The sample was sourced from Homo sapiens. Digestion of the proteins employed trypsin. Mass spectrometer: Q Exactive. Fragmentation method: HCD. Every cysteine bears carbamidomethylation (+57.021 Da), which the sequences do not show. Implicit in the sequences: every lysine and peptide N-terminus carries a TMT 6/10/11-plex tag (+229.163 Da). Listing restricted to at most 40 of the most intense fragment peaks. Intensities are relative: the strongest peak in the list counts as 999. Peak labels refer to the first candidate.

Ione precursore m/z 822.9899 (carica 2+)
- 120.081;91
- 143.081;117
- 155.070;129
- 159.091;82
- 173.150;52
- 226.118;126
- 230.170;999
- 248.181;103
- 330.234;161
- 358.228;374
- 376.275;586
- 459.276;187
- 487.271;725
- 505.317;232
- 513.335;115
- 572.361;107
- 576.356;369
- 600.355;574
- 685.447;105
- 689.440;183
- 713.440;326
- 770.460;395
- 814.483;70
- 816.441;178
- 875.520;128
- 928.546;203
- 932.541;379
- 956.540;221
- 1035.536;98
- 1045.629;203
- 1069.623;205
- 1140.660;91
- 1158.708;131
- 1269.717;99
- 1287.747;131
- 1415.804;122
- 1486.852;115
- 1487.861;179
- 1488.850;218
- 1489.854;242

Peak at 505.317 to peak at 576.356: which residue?
A gap of 71.039 fits alanine (A), residue mass 71.037.

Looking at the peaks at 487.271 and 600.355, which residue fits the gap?
They sit 113.084 apart, and that matches leucine or isoleucine (L/I) (residue mass 113.084).

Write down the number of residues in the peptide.
A total of 10 residues.

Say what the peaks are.
376.275 = y1+ +K; 505.317 = y2+ +E; 576.356 = y3+ +A; 689.440 = y4+ +L; 875.520 = y5+ +W; 932.541 = y6+ +G; 1045.629 = y7+ +L; 1158.708 = y8+ +L; 1287.747 = y9+ +E; 358.228 = b1+ +Q; 487.271 = b2+ +E; 600.355 = b3+ +L; 713.440 = b4+ +L; 770.460 = b5+ +G; 956.540 = b6+ +W; 1069.623 = b7+ +L; 1140.660 = b8+ +A; 330.234 = a1+; 459.276 = a2+; 572.361 = a3+; 685.447 = a4+; 928.546 = a6+; 814.483 = precursor-NH3++; 159.091 = W immonium; 230.170 = intact tag

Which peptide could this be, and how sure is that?
QELLGWLAEK
Certainty: 99%

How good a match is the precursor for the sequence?
The calculated m/z comes out at 822.9899, for an error of 0.0 ppm.

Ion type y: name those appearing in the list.
y1, y2, y3, y4, y5, y6, y7, y8 and y9.

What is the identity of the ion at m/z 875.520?
Ion y5+ is the peak at m/z 875.520: the last 5 residues (WLAEK), charge 1+.

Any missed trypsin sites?
No site was missed.